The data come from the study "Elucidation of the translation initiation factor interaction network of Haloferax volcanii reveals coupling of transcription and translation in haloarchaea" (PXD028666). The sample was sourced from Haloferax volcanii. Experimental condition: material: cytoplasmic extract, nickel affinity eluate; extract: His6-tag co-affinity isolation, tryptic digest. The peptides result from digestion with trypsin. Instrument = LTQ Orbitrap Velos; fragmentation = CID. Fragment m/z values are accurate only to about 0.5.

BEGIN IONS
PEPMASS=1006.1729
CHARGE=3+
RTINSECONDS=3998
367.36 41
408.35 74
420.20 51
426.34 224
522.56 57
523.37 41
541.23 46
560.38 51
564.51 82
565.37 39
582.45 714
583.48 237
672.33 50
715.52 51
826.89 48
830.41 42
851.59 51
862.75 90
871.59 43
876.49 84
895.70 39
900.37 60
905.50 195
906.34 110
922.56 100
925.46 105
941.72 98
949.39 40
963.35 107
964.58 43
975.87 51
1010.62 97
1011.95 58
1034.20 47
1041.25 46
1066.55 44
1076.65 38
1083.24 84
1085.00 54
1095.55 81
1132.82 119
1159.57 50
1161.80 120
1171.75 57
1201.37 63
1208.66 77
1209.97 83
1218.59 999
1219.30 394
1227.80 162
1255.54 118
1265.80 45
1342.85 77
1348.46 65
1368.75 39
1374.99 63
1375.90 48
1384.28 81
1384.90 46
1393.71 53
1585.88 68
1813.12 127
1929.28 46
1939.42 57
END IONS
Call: LHAGEDVELEDGTVVRSEQVVGDPRPGR (high)
Precursor error: -1.4 ppm | Intensity explained: 27% | Bonds covered: 6 of 27 | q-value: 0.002 | Source protein: Ribonuclease Z (rnz, D4GZ88) | Taxon: Haloferax volcanii | Observed mass: 3015.497 Da | Residues the ladder does not order: L1-A3, G4-E5, D6-E8, L9-D11, T13-D23, P24-R28
Fragment ions: 582.45 is y5; 876.49 is y16^2+; 1255.54 is y23^2+; 1348.46 is y25^2+; 851.59 is b8; 426.34 is b8^2+; 1208.66 is b11; 1265.80 is b12; 564.51 is y5-H2O; 895.70 is b17-H2O^2+; 1209.97 is y11 or b23-NH3^2+; 583.48 is y5 isotope